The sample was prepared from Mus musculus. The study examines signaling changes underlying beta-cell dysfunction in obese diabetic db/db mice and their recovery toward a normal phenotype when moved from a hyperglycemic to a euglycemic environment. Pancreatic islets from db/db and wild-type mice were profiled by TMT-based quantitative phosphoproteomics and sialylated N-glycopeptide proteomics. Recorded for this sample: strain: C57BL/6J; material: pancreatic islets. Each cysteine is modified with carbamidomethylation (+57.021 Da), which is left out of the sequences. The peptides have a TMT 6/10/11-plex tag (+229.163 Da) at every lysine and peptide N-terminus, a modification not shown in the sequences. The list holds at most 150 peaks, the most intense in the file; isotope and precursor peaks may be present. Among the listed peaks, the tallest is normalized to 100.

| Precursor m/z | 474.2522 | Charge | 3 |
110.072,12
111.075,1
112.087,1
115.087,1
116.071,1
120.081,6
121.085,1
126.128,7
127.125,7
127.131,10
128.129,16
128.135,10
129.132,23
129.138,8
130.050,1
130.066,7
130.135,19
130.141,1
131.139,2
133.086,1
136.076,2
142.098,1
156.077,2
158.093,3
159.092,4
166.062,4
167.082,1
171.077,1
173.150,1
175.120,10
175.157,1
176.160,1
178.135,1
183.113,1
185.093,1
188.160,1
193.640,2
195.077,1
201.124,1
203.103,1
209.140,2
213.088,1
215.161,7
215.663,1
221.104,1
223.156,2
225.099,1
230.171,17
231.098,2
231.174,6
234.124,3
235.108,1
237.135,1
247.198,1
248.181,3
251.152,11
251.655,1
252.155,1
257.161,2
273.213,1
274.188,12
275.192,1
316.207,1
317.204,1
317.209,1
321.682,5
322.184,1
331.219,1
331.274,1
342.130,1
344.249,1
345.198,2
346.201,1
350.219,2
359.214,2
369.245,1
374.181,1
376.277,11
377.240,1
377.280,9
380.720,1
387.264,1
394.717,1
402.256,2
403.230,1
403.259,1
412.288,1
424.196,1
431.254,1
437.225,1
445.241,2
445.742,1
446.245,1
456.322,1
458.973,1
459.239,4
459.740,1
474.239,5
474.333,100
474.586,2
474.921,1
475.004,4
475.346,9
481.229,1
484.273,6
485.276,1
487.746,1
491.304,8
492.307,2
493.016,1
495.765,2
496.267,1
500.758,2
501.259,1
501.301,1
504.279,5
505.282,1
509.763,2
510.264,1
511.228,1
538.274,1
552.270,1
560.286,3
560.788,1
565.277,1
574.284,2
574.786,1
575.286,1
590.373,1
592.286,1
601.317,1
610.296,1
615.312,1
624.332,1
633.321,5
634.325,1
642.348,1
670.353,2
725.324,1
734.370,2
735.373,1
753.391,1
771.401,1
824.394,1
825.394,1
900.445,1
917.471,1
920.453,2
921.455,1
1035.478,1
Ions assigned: 175.120 = y1 +R | 274.188 = y2 +V | 403.230 = y3 +E | 504.279 = y4 +T | 633.321 = y5 +E | 734.370 = y6 +T | 920.453 = y7 +W | 1035.478 = y8 +N[+0.9840] | 193.640 = b1 2+ +R | 501.301 = b2 +N[+0.9840] | 251.152 = b2 2+ | 394.717 = b4 2+ +WT | 917.471 = b5 +E | 459.239 = b5 2+ | 509.763 = b6 2+ +T | 574.284 = b7 2+ +E | 158.093 = y1-NH3 | 257.161 = y2-NH3 | 615.312 = y5-H2O | 484.273 = b2-NH3 | 670.353 = b3-NH3 | 771.401 = b4-NH3 | 900.445 = b5-NH3 | 500.758 = b6-H2O 2+ | 565.277 = b7-H2O 2+ | 112.087 = R-NH3 immonium | 159.092 = W immonium | 230.171 = whole tag | 126.128 = reporter ion | 127.125 = reporter ion | 127.131 = reporter ion | 128.129 = reporter ion | 128.135 = reporter ion | 129.132 = reporter ion | 129.138 = reporter ion | 130.135 = reporter ion | 130.141 = reporter ion | 131.139 = reporter ion | 231.174 = whole tag iso1 | 251.655 = b2 2+ iso1 | 275.192 = y2 iso1 | 459.740 = b5 2+ iso1 | 485.276 = b2-NH3 iso1 | 501.259 = b6-H2O 2+ iso1 | 505.282 = y4 iso1 | 510.264 = b6 2+ iso1 | 574.786 = b7 2+ iso1 | 575.286 = b7 2+ iso2 | 634.325 = y5 iso1 | 735.373 = y6 iso1 | 921.455 = y7 iso1
Plausible peptides:
  RN[+0.9840]WTETEVR | 99%
Modified residues: deamidation on N2
Elemental formula: C58[13C]4H98N17[15N]O20
Monoisotopic mass: 1419.7309 Da
Source protein: Dipeptidase 1 (Dpep1, P31428)
Residues: 331-339
Protein's organism: Mus musculus
Neutral mass: 1419.735 Da
Order taken from the database: none